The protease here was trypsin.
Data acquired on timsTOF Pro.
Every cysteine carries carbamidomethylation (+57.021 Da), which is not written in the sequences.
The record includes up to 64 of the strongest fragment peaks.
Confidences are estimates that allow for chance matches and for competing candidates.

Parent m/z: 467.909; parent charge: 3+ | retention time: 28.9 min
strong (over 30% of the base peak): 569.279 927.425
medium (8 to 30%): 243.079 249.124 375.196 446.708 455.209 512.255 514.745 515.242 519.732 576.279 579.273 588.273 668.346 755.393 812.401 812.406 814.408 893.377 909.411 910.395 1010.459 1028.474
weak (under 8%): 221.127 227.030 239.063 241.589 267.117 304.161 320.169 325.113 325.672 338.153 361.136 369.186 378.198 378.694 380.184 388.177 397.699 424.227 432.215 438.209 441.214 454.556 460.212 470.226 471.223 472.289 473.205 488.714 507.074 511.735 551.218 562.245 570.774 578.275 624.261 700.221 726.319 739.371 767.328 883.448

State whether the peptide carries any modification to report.
Yes (deamidation on N5).

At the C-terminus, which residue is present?
Arginine, R.

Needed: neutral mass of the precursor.
1400.705 Da, from (m/z − 1.00728) × 3.

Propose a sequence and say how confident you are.
1) LIFTN(deam)GSVGHAER (confidence 99%)

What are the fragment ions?
304.161: y2, 375.196: y3, 512.255: y4, 569.279: y5, 668.346: y6, 755.393: y7, 378.198: y7++, 812.401: y8, 927.425: y9, 1028.474: y10, 514.745: y10++, 588.273: y11++, 325.672: y6-H2O++, 369.186: y7-H2O++, 397.699: y8-H2O++, 909.411: y9-H2O, 910.395: y9-NH3, 455.209: y9-H2O++, 1010.459: y10-H2O, 579.273: y11-H2O++, 221.127: int FT-CO, 249.124: int FT, 361.136: int TN(deam)GS

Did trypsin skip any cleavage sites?
No.

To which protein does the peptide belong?
Pyrimidine 5'-nucleotidase family protein (CCNA_00284, A0A0H3C5K2), residues 108 to 120.

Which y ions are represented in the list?
y2, y3, y4, y5, y6, y7, y8, y9, y10 and y11.

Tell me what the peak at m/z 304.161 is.
The ion y2 accounts for m/z 304.161: the last 2 residues (ER), charge 1+.